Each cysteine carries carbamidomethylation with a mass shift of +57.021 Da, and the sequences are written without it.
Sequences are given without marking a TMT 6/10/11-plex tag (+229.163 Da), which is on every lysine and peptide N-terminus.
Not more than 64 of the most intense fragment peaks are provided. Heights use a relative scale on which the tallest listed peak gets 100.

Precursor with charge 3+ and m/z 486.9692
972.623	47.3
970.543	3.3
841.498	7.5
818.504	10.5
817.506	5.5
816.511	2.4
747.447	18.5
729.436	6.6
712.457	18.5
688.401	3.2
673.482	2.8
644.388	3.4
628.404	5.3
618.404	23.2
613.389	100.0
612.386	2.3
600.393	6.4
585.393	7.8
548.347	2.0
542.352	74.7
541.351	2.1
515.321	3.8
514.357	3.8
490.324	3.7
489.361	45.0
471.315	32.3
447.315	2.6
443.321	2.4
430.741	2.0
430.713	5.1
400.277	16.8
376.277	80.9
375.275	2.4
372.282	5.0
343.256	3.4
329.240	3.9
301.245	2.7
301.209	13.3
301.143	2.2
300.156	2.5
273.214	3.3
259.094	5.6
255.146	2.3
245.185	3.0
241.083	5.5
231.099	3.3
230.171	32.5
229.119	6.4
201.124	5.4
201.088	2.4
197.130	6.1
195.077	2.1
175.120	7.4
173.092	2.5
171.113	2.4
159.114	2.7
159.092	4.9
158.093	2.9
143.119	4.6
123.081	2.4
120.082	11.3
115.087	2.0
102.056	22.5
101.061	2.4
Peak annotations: y1 +K = 376.277 | y2 +L = 489.361 | y2++ = 245.185 | y3 +E = 618.404 | y4 +E = 747.447 | b1 +A = 301.209 | b2 +V = 400.277 | b3 +A = 471.315 | b4 +A = 542.352 | b5 +A = 613.389 | b6 +V = 712.457 | b7 +E = 841.498 | b8 +E = 970.543 | y3-H2O = 600.393 | y4-H2O = 729.436 | a1 = 273.214 | a2 = 372.282 | a3 = 443.321 | a4 = 514.357 | a5 = 585.393 | internal VA-CO = 143.119 | internal VA = 171.113 | internal VE-CO = 201.124 | internal VE = 229.119 | internal EE-CO = 231.099 | internal EE-H2O = 241.083 | internal EE = 259.094 | internal AVE = 300.156 | immonium E = 102.056 | intact tag = 230.171
Match: AVAAAVEELK
Conf.: 0.99
Modifications: only the fixed ones
Monoisotopic mass: 1457.8859 Da
Explained intensity: 77%
Source protein: Chaperonin GroEL (groEL, Q0KDR7)
Taxon: Cupriavidus necator
Observed mass: 1457.886 Da
Residues whose order the peaks leave open: none

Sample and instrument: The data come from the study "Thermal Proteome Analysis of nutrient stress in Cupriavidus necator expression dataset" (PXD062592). The sample under study is from Cupriavidus necator H16. Experimental condition: strain: H16; material: cells. The protein sample was treated with trypsin for digestion. Acquisition was done on Q Exactive. Peaks come from MaxQuant's processed lists, in which most multiply charged fragments are given as 1+.